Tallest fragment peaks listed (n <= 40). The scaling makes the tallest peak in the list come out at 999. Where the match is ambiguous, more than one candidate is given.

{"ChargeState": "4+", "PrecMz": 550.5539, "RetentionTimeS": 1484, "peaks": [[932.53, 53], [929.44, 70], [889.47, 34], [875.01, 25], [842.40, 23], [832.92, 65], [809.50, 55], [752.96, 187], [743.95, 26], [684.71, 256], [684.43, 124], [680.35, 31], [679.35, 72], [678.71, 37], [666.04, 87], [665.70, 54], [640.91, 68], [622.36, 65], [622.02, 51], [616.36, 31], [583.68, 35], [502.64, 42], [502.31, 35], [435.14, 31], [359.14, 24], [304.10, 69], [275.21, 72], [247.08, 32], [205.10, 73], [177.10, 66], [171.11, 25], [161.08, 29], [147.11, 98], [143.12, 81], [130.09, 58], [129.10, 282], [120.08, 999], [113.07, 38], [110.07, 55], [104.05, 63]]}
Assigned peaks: y1 (147.11), y2 (275.21), y11^2+ (640.91), y12^2+ (684.43), y13^2+ (752.96), y13^3+ (502.31), y14^2+ (809.50), y15^2+ (875.01), y15^3+ (583.68), y16^2+ (932.53), y16^3+ (622.02), y17^3+ (665.70), y18^3+ (684.71), b2 (205.10), y1-H2O (129.10), y1-NH3 (130.09), y13-H2O^2+ (743.95), a2 (177.10), MD internal (247.08), GMD internal (304.10), GMDM internal (435.14), immonium M (104.05), immonium H (110.07), immonium F (120.08), y13^3+ isotope (502.64), y16^3+ isotope (622.36), y17^3+ isotope (666.04)
Leading candidate: FGMDMIHSPNRLTTPLIKK
Conf.: 99%
Also possible: -
Monoisotopic mass: 2198.1704 Da | Mass error: +7.3 ppm | Explained intensity: 85% | Backbone bonds with an ion: 10 of 18 | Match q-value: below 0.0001 | Organism: Acididesulfobacillus acetoxydans

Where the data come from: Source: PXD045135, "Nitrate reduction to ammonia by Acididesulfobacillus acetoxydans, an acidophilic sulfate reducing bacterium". Material from Acididesulfobacillus acetoxydans was analysed. Recorded for this sample: strain: DSM 29876; material: cells; medium: anoxic basal medium with glycerol and yeast extract; time: mid-exponential phase; treatment: sulfate as electron acceptor (20 mM sulfate). The proteins had been digested by trypsin. How were the spectra acquired? On Orbitrap Exploris 480, using HCD.